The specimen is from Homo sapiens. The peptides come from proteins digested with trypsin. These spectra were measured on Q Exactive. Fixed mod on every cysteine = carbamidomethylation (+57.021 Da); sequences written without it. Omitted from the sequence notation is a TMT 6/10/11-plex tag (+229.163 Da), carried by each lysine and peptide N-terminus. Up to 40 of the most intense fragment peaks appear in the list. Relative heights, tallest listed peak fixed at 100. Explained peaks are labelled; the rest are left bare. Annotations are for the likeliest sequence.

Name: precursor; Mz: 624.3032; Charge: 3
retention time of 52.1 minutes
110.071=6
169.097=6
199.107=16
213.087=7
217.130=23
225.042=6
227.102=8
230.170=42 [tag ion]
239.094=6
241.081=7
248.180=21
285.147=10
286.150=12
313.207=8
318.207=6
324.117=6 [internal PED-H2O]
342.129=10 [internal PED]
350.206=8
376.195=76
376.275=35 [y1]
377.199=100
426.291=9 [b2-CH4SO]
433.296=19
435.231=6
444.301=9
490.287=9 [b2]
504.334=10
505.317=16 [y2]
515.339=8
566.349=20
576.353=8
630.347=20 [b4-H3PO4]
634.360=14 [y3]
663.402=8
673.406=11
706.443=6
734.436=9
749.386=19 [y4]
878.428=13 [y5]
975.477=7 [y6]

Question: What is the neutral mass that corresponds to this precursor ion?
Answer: That works out to 1869.888 Da: (m/z − 1.00728) × 3.

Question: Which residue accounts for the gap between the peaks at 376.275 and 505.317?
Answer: The gap comes to 129.042. The residue that fits is glutamate (E), residue mass 129.043.

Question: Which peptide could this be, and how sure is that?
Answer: M(ox)LAS(ph)PAPEDEEK
Assignment confidence: very strong, 99%
Other possibilities: n/a